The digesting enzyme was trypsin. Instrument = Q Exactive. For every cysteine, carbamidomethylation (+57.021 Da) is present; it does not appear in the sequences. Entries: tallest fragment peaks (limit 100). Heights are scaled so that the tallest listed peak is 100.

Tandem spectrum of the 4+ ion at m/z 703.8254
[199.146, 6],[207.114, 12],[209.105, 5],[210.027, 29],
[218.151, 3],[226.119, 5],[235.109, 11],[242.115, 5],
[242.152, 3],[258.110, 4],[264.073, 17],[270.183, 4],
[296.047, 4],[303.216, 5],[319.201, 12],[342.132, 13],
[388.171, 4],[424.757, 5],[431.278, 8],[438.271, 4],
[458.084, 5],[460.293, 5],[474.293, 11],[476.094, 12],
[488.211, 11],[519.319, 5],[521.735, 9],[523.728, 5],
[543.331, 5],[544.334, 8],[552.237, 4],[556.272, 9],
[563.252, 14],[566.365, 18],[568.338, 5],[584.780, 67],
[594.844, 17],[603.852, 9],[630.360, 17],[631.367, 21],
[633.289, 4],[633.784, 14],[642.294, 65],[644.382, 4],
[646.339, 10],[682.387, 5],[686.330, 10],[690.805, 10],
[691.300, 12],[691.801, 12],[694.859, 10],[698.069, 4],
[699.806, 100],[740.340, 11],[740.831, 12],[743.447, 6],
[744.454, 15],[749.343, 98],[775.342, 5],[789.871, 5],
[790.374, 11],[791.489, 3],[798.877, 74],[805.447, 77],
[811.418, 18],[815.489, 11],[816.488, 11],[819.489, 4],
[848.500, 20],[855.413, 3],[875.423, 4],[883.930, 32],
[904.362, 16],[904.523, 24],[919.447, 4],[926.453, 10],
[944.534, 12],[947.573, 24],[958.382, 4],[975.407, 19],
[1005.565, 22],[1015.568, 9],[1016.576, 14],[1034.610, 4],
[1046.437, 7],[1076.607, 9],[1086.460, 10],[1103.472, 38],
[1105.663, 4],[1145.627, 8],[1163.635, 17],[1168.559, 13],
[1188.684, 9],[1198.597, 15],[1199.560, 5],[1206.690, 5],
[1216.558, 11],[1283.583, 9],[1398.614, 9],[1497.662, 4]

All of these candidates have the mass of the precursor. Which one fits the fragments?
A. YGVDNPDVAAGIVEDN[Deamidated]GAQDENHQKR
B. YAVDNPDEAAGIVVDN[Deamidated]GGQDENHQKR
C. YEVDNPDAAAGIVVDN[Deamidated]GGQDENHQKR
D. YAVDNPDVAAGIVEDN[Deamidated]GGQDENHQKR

Candidate B. Matching the b and y ions to the spectrum gives 6 for A, 26 for B, 24 for C and 15 for D.

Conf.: 99%
Peak annotations:
mz,ion
199.146,internal VV
207.114,a(2)
235.109,b(2)
242.152,internal AGI
270.183,internal GIV
303.216,y(2)
342.132,internal PDE
431.278,y(3)
556.272,y(9)++
563.252,b(5)
568.338,y(4)
584.780,y(10)++
633.289,y(11)-H2O++
633.784,y(11)-NH3++
642.294,y(11)++
682.387,y(5)
690.805,y(12)-H2O++
691.300,y(12)-NH3++
691.801,y(12)-NH3++ iso1
699.806,y(12)++
740.340,y(13)-H2O++
740.831,y(13)-NH3++
749.343,y(13)++
775.342,b(7)
789.871,y(14)-H2O++
790.374,y(14)-NH3++
798.877,y(14)++
811.418,y(6)
855.413,y(15)++
875.423,y(16)-NH3++
883.930,y(16)++
904.362,b(8)
919.447,y(17)++
926.453,y(7)
958.382,b(9)-NH3
975.407,b(9)
1046.437,b(10)
1086.460,b(11)-NH3
1103.472,b(11)
1168.559,y(10)
1216.558,b(12)
1283.583,y(11)
1398.614,y(12)
1497.662,y(13)